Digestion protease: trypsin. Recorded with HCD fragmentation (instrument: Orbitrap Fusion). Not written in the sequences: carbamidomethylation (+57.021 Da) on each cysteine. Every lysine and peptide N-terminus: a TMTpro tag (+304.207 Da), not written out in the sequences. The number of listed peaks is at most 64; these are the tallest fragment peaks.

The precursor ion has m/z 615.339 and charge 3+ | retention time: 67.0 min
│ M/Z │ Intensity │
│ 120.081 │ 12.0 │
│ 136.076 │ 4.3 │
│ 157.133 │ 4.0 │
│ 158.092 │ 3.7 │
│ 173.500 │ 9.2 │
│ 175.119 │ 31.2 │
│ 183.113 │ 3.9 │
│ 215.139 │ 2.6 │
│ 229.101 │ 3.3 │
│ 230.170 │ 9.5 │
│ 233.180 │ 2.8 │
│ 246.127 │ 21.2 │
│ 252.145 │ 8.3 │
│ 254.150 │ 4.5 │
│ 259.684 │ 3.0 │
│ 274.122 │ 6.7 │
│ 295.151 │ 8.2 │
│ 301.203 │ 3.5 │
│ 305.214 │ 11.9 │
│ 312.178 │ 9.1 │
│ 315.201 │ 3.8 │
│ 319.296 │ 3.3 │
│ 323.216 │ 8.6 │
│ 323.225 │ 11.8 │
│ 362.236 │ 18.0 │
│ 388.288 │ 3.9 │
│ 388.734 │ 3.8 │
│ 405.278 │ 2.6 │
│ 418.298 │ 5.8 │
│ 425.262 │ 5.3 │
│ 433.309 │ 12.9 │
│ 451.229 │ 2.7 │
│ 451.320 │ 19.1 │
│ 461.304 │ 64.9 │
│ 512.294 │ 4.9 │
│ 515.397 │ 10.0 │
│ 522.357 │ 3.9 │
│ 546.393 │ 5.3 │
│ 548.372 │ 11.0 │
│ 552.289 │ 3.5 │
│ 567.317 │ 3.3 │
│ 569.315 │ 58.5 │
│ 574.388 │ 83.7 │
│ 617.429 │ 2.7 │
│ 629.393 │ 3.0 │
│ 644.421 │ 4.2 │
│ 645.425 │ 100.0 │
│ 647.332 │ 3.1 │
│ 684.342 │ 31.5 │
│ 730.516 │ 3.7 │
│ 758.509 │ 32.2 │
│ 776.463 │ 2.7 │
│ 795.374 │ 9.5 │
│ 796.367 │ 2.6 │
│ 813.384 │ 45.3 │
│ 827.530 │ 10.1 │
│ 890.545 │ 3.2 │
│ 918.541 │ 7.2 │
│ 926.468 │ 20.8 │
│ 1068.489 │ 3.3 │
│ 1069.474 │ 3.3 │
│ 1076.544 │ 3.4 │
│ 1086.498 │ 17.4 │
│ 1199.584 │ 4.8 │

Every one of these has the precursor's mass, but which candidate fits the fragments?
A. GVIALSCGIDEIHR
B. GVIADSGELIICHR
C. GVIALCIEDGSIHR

GVIALCIEDGSIHR, candidate C. Matches among the b and y ions: 10 for A, 7 for B and 16 for C.

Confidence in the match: 0.99
Fragment assignments: 175.119 = y1, 312.178 = y2, 425.262 = y3, 512.294 = y4, 569.315 = y5, 684.342 = y6, 813.384 = y7, 926.468 = y8, 1086.498 = y9, 1199.584 = y10, 362.236 = b1, 461.304 = b2, 574.388 = b3, 645.425 = b4, 758.509 = b5, 918.541 = b6, 158.092 = y1-NH3, 295.151 = y2-NH3, 552.289 = y5-NH3, 795.374 = y7-H2O, 1068.489 = y9-H2O, 1069.474 = y9-NH3, 433.309 = a2, 546.393 = a3, 617.429 = a4, 730.516 = a5, 890.545 = a6, 246.127 = internal LC-CO, 274.122 = internal LC, 305.214 = whole tag